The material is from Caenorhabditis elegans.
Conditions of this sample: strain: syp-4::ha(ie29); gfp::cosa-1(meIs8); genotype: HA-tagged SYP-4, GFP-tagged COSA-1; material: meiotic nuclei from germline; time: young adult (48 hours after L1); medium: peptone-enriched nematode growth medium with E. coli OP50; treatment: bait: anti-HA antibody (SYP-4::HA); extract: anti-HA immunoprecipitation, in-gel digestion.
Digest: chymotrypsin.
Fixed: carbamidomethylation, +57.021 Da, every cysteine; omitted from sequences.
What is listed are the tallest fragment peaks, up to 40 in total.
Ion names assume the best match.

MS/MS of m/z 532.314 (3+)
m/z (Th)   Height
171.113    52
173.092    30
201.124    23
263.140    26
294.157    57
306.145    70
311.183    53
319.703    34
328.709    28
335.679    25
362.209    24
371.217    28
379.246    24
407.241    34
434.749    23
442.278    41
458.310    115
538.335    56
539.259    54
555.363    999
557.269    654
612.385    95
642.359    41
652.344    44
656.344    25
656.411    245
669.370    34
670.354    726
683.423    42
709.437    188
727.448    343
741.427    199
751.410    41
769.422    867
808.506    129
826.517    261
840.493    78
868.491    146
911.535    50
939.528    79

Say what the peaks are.
y4+: 458.31
y5+: 555.36
y6+: 656.41
y6++: 328.71
y7+: 727.45
y8+: 826.52
b5+: 557.27
b6+: 670.35
b6++: 335.68
b7+: 769.42
b8+: 868.49
b8++: 434.75
b9+: 939.53
y5-NH3+: 538.34
y6-H2O++: 319.70
y7-H2O+: 709.44
y8-H2O+: 808.51
b5-H2O+: 539.26
b6-H2O+: 652.34
b7-H2O+: 751.41
a6+: 642.36
a7+: 741.43
a8+: 840.49
a9+: 911.54
VA internal: 171.11
AT internal: 173.09
PGR internal: 311.18

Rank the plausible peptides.
* ERGVDIVVATPGRLL [0.99]

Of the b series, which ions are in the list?
b5, b6, b7, b8 and b9.

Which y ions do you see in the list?
y4, y5, y6, y7 and y8.

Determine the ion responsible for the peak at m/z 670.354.
The signal at m/z 670.354 is annotated b6+: the first 6 residues (ERGVDI), charge 1+.

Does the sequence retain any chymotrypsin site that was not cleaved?
1 left uncut: after L14.